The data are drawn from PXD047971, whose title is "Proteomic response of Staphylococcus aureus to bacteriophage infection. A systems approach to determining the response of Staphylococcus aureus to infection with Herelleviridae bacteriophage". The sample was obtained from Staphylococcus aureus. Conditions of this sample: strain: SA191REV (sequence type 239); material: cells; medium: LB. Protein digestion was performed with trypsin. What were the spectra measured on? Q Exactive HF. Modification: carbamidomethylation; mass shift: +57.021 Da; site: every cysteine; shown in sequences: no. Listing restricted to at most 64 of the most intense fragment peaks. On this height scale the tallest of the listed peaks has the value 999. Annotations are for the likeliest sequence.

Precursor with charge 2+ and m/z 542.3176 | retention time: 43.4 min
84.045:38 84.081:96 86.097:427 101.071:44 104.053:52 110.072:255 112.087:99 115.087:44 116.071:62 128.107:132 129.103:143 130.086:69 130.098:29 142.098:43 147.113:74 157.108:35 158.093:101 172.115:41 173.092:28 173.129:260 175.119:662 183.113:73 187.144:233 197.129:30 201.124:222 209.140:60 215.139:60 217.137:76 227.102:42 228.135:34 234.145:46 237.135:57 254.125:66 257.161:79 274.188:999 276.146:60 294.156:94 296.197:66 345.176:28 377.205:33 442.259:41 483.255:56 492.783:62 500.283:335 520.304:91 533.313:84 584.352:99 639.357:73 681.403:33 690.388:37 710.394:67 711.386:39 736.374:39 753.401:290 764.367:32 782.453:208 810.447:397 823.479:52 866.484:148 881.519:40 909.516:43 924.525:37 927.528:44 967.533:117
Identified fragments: 274.188 -> y2, 175.119 -> y1, 86.097 -> L/I immonium, 810.447 -> b7, 500.283 -> y4, 753.401 -> y6-NH3, 173.129 -> a2, 187.144 -> internal TI-CO, 201.124 -> b2, 782.453 -> a7, 866.484 -> y7-NH3, 967.533 -> y8-NH3, 158.093 -> y1-NH3, 112.087 -> R-NH3 immonium, 584.352 -> b5, 533.313 -> precursor-H2O 2+, 257.161 -> y2-NH3, 183.113 -> b2-H2O, 639.357 -> y5-NH3, 296.197 -> b3-H2O, 492.783 -> y8 2+, 215.139 -> internal TI, 483.255 -> y4-NH3, 909.516 -> b8, 227.102 -> internal PE, 442.259 -> y7 2+, 881.519 -> a8, 84.045 -> E-H2O immonium, 157.108 -> y1-H2O, 228.135 -> internal IN, 377.205 -> y6-NH3 2+, 681.403 -> b6, 197.129 -> internal TI-H2O
Match: VTINRPEVR
How sure: secure
Error: +0.9 ppm; Matched intensity: 73%; Backbone bonds with an ion: 6 of 8; Organism: Staphylococcus aureus